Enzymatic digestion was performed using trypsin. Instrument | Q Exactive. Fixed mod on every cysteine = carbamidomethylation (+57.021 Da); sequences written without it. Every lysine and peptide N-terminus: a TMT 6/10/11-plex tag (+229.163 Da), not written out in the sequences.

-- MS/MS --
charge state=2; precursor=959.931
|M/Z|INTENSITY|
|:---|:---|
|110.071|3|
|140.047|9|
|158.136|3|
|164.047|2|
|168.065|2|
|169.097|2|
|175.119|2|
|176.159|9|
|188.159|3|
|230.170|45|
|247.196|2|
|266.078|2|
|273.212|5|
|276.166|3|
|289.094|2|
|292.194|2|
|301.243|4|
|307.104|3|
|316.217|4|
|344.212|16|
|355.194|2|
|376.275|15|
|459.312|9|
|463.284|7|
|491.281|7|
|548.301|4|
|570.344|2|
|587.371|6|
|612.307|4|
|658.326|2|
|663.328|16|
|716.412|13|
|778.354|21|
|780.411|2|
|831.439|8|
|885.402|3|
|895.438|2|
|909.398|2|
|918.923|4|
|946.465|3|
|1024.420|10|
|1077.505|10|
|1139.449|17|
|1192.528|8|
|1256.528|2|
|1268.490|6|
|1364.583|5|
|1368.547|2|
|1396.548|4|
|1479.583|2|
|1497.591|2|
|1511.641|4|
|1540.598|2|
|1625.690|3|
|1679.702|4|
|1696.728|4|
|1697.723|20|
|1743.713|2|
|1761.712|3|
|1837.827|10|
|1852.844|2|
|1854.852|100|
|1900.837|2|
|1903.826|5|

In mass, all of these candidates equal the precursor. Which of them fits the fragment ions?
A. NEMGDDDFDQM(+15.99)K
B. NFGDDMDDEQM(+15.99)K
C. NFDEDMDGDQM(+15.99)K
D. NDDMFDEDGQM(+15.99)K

Answer B: NFGDDMDDEQM(+15.99)K.

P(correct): 0.99
Ion assignments:
- y1, 376.28
- y4, 780.41
- y5, 895.44
- y8, 1256.53
- b1, 344.21
- b2, 491.28
- b3, 548.30
- b4, 663.33
- b5, 778.35
- b6, 909.40
- b7, 1024.42
- b8, 1139.45
- b9, 1268.49
- b10, 1396.55
- y2-CH4SO, 459.31
- y3-CH4SO, 587.37
- y4-CH4SO, 716.41
- y5-CH4SO, 831.44
- y6-CH4SO, 946.47
- y7-CH4SO, 1077.51
- y8-CH4SO, 1192.53
- y10-CH4SO, 1364.58
- y11-CH4SO, 1511.64
- b11-CH4SO, 1479.58
- a1, 316.22
- a2, 463.28
- a10, 1368.55
- intact tag, 230.17